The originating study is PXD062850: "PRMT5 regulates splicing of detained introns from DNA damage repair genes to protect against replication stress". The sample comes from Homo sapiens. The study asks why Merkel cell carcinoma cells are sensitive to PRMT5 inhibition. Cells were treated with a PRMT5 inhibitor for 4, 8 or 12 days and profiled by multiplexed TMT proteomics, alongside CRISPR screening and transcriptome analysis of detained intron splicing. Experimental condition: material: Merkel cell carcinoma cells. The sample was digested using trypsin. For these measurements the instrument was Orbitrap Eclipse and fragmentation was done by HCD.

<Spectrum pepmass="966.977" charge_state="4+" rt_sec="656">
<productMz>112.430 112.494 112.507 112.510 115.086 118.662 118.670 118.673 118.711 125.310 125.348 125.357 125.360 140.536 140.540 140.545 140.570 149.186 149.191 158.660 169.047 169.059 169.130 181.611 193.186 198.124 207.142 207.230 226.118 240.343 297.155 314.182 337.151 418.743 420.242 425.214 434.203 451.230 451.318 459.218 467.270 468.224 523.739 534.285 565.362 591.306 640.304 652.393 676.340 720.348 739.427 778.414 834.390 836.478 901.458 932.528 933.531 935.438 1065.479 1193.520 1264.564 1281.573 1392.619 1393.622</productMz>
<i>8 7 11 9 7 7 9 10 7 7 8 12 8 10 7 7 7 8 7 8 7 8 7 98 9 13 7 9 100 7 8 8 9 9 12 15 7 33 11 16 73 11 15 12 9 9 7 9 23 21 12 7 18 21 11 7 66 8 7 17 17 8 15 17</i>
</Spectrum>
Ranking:
#1 (tmtpro)-DGGGENTEEAQPQPQPQPQPQAQSQPPSSNK(tmtpro) - firm, 99%
Formula: C149[13C]14H256N44[15N]4O60
Calculated monoisotopic mass: 3863.8807 Da
Intensity explained: 45%
Bond coverage: 15 of 30
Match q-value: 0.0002
Protein match: Serine/threonine-protein phosphatase 2A 56 kDa regulatory subunit delta isoform (PPP2R5D, Q14738)
Measured neutral mass: 3863.879 Da
Residues the ladder does not order: P12-Q25
Fragment ions:
451.318: y1
565.362: y2
652.393: y3
739.427: y4
836.478: y5
418.743: y5(2+)
933.531: y6
467.270: y6(2+)
420.242: b1
534.285: b3
591.306: b4
720.348: b5
834.390: b6
935.438: b7
1193.520: b9
1264.564: b10
1392.619: b11
297.155: int(AQP)
425.214: int(AQPQ)
451.230: int(QPQP)
640.304: int(PQAQSQ)
676.340: int(PQPQPQ)
1393.622: b11 M+1